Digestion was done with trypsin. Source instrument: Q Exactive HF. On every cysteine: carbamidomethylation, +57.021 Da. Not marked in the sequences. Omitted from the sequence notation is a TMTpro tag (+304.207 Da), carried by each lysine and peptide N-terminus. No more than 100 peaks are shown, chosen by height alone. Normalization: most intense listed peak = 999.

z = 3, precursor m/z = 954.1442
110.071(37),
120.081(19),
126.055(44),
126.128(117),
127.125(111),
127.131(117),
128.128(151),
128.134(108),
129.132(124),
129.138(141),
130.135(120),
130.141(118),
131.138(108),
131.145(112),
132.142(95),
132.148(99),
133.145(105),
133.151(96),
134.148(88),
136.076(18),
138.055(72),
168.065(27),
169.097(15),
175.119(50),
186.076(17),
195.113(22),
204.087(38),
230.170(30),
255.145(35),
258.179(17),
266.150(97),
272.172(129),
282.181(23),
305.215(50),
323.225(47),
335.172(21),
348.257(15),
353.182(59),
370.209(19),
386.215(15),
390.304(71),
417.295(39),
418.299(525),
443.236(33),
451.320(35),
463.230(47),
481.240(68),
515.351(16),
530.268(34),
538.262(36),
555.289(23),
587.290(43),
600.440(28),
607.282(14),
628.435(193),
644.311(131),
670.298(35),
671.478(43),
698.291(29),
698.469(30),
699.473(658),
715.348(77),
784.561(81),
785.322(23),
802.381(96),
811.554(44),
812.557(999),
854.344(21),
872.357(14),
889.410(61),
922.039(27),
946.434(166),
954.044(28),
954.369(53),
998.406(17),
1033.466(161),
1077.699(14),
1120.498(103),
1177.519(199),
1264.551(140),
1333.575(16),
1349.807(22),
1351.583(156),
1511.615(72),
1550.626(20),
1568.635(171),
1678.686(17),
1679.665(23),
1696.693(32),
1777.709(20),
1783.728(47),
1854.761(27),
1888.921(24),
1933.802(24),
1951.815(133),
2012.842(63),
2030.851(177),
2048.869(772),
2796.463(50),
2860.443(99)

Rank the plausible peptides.
1. LPLALPPASQGCSSGSSGSSAGGSGNPR: near certain

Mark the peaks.
126.128 → reporter
127.125 → reporter
127.131 → reporter
128.128 → reporter
128.134 → reporter
129.132 → reporter
129.138 → reporter
130.135 → reporter
130.141 → reporter
131.138 → reporter
131.145 → reporter
132.142 → reporter
132.148 → reporter
133.145 → reporter
133.151 → reporter
134.148 → reporter
169.097 → internal-PA
175.119 → y1
195.113 → internal-PP
255.145 → y2-NH3
266.150 → internal-PPA
272.172 → y2
282.181 → internal-PLA
305.215 → tag ion
353.182 → internal-PPAS
386.215 → y3
390.304 → a1
418.299 → b1
443.236 → y4
481.240 → internal-PPASQ
515.351 → b2
530.268 → y5
538.262 → internal-PPASQG
587.290 → y6
600.440 → a3
628.435 → b3
644.311 → y7
671.478 → a4
699.473 → b4
715.348 → y8
784.561 → a5
802.381 → y9
812.557 → b5
889.410 → y10
946.434 → y11
1033.466 → y12
1077.699 → b8
1120.498 → y13
1177.519 → y14
1264.551 → y15
1333.575 → y16-H2O
1349.807 → b11
1351.583 → y16
1511.615 → y17
1550.626 → y18-H2O
1568.635 → y18
1678.686 → y19-H2O
1679.665 → y19-NH3
1696.693 → y19
1783.728 → y20
1854.761 → y21
1933.802 → y22-H2O
1951.815 → y22
2030.851 → y23-H2O
2048.869 → y23